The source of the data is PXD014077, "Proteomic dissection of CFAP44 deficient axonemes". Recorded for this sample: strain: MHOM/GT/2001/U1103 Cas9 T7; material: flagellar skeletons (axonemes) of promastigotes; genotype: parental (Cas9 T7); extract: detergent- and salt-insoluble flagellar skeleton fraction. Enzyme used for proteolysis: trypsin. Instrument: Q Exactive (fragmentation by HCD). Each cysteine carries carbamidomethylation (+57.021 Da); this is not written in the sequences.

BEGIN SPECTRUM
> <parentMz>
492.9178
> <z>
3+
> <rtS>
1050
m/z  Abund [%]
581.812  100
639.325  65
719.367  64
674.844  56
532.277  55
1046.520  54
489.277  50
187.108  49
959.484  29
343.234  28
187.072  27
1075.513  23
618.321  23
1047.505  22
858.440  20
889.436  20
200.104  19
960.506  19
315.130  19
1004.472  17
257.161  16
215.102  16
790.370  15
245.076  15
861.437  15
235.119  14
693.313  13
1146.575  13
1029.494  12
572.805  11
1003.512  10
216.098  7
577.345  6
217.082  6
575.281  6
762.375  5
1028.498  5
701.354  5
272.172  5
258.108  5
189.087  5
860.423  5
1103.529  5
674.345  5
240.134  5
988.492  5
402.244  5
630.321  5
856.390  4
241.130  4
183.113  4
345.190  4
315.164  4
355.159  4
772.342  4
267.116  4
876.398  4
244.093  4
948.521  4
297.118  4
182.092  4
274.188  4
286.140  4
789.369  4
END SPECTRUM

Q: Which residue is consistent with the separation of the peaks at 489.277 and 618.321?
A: Measured gap 129.044 versus residue mass 129.043: a match to glutamate (E).

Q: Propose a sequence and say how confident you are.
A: GAADVSTRTESQVR (confidence 0.99)

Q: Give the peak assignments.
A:
182.092: b3-H2O
187.072: int. AD
187.108: int. VS
189.087: int. ST
200.104: b3
215.102: int. DV
216.098: int. SQ
217.082: int. ES
257.161: y2-NH3
258.108: int. AAD
274.188: y2
286.140: int. ADV
297.118: b4-H2O
315.130: b4
315.164: int. SQV
345.190: int. STR
402.244: y3
489.277: y4
532.277: y9++
572.805: y10-H2O++
581.812: y10++
618.321: y5
630.321: y11-H2O++
639.325: y11++
674.844: y12++
701.354: y6-H2O
719.367: y6
858.440: y7-NH3
959.484: y8-NH3
1046.520: y9-NH3

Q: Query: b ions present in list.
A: b3 and b4.

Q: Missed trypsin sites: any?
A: The missed-cleavage count is 1, with no cut after R8.

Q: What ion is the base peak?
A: The ion y10++ gives the peak at m/z 581.812; it corresponds to the last 10 residues (VSTRTESQVR), charge 2+.